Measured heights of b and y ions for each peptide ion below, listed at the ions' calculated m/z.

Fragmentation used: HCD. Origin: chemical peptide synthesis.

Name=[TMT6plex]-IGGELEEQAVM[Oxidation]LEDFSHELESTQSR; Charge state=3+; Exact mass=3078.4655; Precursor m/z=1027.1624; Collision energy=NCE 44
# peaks
1677.77 (2) = y14
1564.69 (4) = y13
1435.64 (4) = y12
1320.62 (10) = y11
1255.67 (4) = b10
1173.55 (11) = y10
1156.60 (20) = b9
1085.57 (36) = b8
957.51 (54) = b7
949.46 (24) = y8
828.47 (95) = b6
820.42 (27) = y7
707.33 (14) = y6
699.42 (71) = b5
586.34 (100) = b4
578.29 (25) = y5
491.26 (6) = y4
457.30 (13) = b3
400.28 (15) = b2
390.21 (5) = y3
343.25 (34) = b1
262.15 (8) = y2
175.12 (17) = y1
//

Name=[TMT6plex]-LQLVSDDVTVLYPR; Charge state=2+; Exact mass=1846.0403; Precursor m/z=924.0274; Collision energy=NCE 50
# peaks
1099.62 (2) = b8
1000.55 (23) = b7
962.53 (2) = y8
885.52 (7) = b6
847.50 (6) = y7
770.50 (3) = b5
748.44 (2) = y6
683.47 (20) = b4
647.39 (3) = y5
584.40 (51) = b3
548.32 (6) = y4
471.31 (100) = b2
435.24 (8) = y3
343.25 (82) = b1
272.17 (37) = y2
175.12 (37) = y1
//

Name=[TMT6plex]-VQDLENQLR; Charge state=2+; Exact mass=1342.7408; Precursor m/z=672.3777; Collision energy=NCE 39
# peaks
1056.55 (13) = b7
1015.52 (25) = y8
928.49 (19) = b6
887.46 (12) = y7
814.45 (38) = b5
772.43 (68) = y6
685.41 (35) = b4
659.35 (8) = y5
572.32 (100) = b3
530.30 (38) = y4
457.30 (22) = b2
416.26 (6) = y3
329.24 (45) = b1
288.20 (11) = y2
175.12 (70) = y1
//

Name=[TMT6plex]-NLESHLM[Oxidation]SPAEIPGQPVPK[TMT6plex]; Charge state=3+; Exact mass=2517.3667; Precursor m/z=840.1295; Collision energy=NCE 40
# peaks
1454.71 (1) = b11
1070.55 (2) = b7
951.58 (7) = y7
923.51 (12) = b6
854.53 (2) = y6
810.43 (21) = b5
727.86 (1) = b11^2
673.37 (27) = b4
669.45 (17) = y4
663.34 (5) = b10^2
627.82 (2) = b9^2
586.34 (17) = b3
579.29 (6) = b8^2
572.40 (4) = y3
535.78 (14) = b7^2
473.33 (100) = y2
462.26 (13) = b6^2
457.30 (6) = b2
405.72 (29) = b5^2
376.28 (29) = y1
344.21 (6) = b1
237.17 (2) = y2^2
//

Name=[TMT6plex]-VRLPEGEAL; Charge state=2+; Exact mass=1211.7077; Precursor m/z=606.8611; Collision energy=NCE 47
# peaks
1010.58 (17) = b7
884.48 (7) = y8
881.54 (17) = b6
824.52 (15) = b5
728.38 (5) = y7
695.48 (2) = b4
615.30 (20) = y6
598.42 (7) = b3
541.31 (5) = b8^2
505.80 (44) = b7^2
485.34 (37) = b2
441.27 (27) = b6^2
412.76 (37) = b5^2
348.24 (7) = b4^2
329.24 (49) = b1
203.14 (49) = y2
132.10 (100) = y1
//

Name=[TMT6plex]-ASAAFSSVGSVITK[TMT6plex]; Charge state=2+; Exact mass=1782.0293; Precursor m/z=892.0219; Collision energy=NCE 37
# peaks
1482.84 (6) = y13
1407.77 (3) = b13
1395.80 (4) = y12
1324.77 (9) = y11
1306.72 (11) = b12
1253.73 (12) = y10
1193.64 (11) = b11
1106.66 (20) = y9
1094.57 (23) = b10
1019.63 (15) = y8
1007.54 (15) = b9
950.51 (17) = b8
851.45 (34) = b7
833.53 (37) = y6
776.51 (13) = y5
764.41 (33) = b6
689.48 (16) = y4
677.38 (49) = b5
590.41 (54) = y3
530.31 (100) = b4
477.32 (89) = y2
459.28 (76) = b3
388.24 (56) = b2
376.28 (73) = y1
301.21 (54) = b1
//

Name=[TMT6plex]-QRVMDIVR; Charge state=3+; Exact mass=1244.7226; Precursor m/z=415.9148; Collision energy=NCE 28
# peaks
972.55 (3) = b6
859.47 (4) = b5
732.41 (9) = y6
633.34 (22) = y5
536.31 (16) = b7^2
502.30 (32) = y4
486.78 (26) = b6^2
444.76 (3) = y7^2
430.24 (100) = b5^2
387.27 (33) = y3
372.72 (3) = b4^2
358.23 (7) = b1
307.20 (2) = b3^2
274.19 (6) = y2
257.67 (13) = b2^2
175.12 (40) = y1
//

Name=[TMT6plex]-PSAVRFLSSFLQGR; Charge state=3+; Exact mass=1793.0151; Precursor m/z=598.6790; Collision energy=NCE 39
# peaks
1054.57 (34) = y9
907.50 (31) = y8
810.46 (51) = b13^2
794.42 (93) = y7
781.95 (33) = b12^2
734.41 (15) = y13^2
717.92 (51) = b11^2
707.38 (43) = y6
690.89 (7) = y12^2
661.38 (100) = b10^2
655.37 (6) = y11^2
620.35 (24) = y5
605.84 (4) = y10^2
587.84 (43) = b9^2
584.36 (34) = b4
544.33 (9) = b8^2
500.81 (6) = b7^2
485.29 (63) = b3
473.28 (21) = y4
444.27 (7) = b6^2
414.26 (10) = b2
370.73 (63) = b5^2
360.20 (16) = y3
310.68 (3) = y5^2
232.14 (16) = y2
175.12 (57) = y1
//

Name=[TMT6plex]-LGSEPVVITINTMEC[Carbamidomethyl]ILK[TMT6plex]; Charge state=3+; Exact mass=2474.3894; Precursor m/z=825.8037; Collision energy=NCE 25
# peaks
1237.65 (24) = y8
1125.67 (19) = b9
1024.62 (35) = b8
1022.56 (28) = y6
911.54 (41) = b7
891.52 (38) = y5
812.47 (26) = b6
762.47 (29) = y4
602.44 (28) = y3
489.36 (60) = y2
376.28 (100) = y1
//

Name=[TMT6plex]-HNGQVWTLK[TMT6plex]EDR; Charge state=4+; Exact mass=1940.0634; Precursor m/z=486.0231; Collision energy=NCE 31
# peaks
765.42 (8) = b5
730.91 (5) = y10^2
702.40 (6) = y9^2
666.35 (20) = b4
638.37 (42) = y8^2
589.66 (3) = b11^3
588.83 (100) = y7^2
551.32 (3) = b10^3
538.29 (12) = b3
495.79 (53) = y6^2
481.27 (11) = b2
445.27 (16) = y5^2
419.19 (2) = y3
392.89 (1) = y7^3
388.73 (5) = y4^2
383.21 (8) = b5^2
367.23 (15) = b1
333.68 (32) = b4^2
290.15 (7) = y2
269.65 (19) = b3^2
241.14 (10) = b2^2
184.12 (2) = b1^2
175.12 (22) = y1
//

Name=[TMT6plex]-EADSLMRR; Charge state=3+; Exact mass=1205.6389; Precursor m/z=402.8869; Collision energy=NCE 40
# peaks
745.39 (2) = b5
632.31 (12) = b4
545.28 (45) = b3
462.26 (4) = y3
430.25 (20) = b2
424.72 (5) = y7^2
359.21 (22) = b1
331.69 (32) = y5^2
331.22 (13) = y2
231.63 (2) = y3^2
175.12 (100) = y1
166.11 (2) = y2^2
//

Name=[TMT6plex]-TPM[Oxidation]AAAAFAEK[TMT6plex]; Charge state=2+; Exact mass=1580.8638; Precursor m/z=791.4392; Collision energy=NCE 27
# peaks
1251.66 (26) = y10
1077.56 (2) = b9
1007.57 (5) = y8
1006.52 (4) = b8
936.54 (8) = y7
865.50 (12) = y6
859.45 (6) = b7
794.46 (13) = y5
788.42 (5) = b6
723.42 (16) = y4
717.38 (7) = b5
646.34 (5) = b4
626.33 (44) = y10^2
576.36 (12) = y3
575.31 (2) = b3
505.32 (10) = y2
376.28 (23) = y1
331.22 (100) = b1
//